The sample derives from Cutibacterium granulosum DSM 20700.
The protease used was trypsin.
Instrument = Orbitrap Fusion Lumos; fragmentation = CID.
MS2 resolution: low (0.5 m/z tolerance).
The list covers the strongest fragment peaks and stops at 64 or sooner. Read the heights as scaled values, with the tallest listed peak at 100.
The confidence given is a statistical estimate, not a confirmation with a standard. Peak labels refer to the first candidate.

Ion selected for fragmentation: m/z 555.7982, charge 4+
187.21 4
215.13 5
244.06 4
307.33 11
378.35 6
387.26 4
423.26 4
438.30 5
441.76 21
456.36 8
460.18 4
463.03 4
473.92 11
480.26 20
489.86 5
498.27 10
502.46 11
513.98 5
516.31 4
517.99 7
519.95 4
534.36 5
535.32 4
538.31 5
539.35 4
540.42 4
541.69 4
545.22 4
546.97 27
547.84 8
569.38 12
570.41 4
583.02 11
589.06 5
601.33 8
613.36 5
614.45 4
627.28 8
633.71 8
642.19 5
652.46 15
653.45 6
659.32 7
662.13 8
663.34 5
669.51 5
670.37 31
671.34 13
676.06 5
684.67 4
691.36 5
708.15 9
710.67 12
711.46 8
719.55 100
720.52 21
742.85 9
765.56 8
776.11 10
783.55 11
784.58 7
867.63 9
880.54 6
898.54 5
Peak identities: y9^2+ at 633.71, y10^2+ at 662.13, y10^3+ at 441.76, y11^2+ at 719.55, y11^3+ at 480.26, y12^2+ at 776.11, b2 at 215.13, b4 at 456.36, b5 at 569.38, b6 at 670.37, b7 at 783.55, b8 at 898.54, b4-18 at 438.30, b6-18 at 652.46, b7-18 at 765.56, b8-18 at 880.54, a2 at 187.21, b5 isotope at 570.41, b6 isotope at 671.34, b7 isotope at 784.58
Interpretation: VDKLLTIN(+0.98)GTHRPEWFHR
Match confidence: likely, 70%
Other possibilities: -
Observed mass: 2219.164 Da